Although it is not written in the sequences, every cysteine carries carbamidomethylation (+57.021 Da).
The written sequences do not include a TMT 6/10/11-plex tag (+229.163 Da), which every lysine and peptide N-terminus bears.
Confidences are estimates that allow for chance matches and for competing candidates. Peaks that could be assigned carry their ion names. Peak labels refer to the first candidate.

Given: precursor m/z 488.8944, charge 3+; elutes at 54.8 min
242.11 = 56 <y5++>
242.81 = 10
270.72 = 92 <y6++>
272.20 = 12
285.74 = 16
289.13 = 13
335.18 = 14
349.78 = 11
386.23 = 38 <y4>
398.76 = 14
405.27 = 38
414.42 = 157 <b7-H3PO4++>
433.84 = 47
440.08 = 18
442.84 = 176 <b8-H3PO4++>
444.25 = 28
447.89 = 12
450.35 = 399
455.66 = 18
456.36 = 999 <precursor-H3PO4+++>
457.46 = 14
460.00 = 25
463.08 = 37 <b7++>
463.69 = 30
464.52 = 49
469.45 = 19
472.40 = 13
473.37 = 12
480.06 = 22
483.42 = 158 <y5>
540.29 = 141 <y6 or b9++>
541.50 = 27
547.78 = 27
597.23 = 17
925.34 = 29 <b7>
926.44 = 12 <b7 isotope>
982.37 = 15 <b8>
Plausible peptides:
1. GGLS[Phospho]DGEGPPGGR (99%)
Formula: C54[13C]4H95N17[15N]O24P | Calculated mass: 1463.6609 Da | Precursor error: +0.3 ppm | Backbone bonds with an ion: 3 of 12 | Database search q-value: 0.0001 | Protein's organism: Mus musculus | Observed mass: 1463.661 Da | Residues the ladder does not order: G1-E7, P10-R13

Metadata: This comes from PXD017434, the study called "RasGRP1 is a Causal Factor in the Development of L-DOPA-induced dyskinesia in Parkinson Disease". The sample analysed here came from Mus musculus. Conditions of this sample: material: striatum; treatment: L-DOPA; extract: phosphopeptide enrichment (Fe-NTA). Protease for the digest: trypsin. How were the spectra acquired? On Orbitrap Fusion, using CID. Fragment m/z values are accurate only to about 0.5.